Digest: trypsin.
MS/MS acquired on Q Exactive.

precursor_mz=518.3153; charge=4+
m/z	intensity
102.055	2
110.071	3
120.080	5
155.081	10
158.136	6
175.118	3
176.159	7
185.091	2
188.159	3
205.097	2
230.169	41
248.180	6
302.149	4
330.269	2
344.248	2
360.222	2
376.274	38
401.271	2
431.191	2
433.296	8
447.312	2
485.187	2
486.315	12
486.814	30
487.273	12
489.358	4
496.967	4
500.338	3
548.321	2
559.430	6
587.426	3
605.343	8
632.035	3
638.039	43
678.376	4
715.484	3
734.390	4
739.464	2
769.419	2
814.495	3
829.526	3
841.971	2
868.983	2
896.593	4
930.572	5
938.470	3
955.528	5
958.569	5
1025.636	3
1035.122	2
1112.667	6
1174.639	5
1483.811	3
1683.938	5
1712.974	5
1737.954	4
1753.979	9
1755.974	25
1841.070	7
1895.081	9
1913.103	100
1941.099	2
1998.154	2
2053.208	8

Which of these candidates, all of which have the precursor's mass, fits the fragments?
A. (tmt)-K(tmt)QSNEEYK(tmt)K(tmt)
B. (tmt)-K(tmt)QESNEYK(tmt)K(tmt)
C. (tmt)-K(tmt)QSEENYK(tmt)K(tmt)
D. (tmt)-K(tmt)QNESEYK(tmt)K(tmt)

Candidate D, (tmt)-K(tmt)QNESEYK(tmt)K(tmt).

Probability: 99%
Peak identities: {"imm(E)": 102.055, "cleaved tag": 230.169, "y1": 376.274, "y5-NH3++": 548.321, "a1": 559.430, "b1": 587.426, "y7++": 678.376, "b2": 715.484, "b3": 829.526, "y3": 896.593, "a4": 930.572, "b4": 958.569, "y4": 1025.636, "y5": 1112.667, "b6": 1174.639, "y8": 1483.811}